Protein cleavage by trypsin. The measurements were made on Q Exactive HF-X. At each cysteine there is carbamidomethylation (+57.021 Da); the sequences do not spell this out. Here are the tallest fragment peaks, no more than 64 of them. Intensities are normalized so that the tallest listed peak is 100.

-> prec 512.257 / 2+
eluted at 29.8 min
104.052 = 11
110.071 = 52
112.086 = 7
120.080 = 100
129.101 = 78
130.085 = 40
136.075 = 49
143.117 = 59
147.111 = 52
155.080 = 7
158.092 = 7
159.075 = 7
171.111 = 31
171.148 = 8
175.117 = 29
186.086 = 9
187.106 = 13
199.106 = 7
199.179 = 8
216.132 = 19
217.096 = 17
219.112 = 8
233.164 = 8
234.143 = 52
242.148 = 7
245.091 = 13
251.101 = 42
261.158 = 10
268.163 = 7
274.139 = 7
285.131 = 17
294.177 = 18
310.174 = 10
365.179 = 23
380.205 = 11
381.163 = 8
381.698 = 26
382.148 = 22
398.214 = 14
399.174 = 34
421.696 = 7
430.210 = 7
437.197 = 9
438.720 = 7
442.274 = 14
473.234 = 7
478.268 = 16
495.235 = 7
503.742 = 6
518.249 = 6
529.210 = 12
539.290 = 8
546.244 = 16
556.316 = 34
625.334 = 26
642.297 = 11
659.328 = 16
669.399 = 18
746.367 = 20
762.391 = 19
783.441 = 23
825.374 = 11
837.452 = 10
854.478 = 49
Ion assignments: imm. F 120.080, y1-H2O 129.101, y2 234.143, y1 147.111, imm. H 110.071, y1-NH3 130.085, b3 399.174, y5 625.334, y6²⁺ 381.698, y3 365.179, b3-NH3 382.148, y2-H2O 216.132, y6 762.391, internal HF 285.131, b4 546.244, y4 478.268, b5 659.328, internal HFI 398.214, b2-NH3 245.091, b4-NH3 529.210, imm. M 104.052, b5-NH3 642.297, internal FI 261.158, b3-H2O 381.163, internal FI-CO 233.164, y7²⁺ 438.720, y7-NH3²⁺ 430.210, prec-NH3²⁺ 503.742, a4 518.249
Putative peptide: FNHFIMSK
Match confidence: 99%
Calculated mass: 1022.5008 Da; Backbone bonds with an ion: 7 of 7; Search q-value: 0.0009; Neutral mass: 1022.499 Da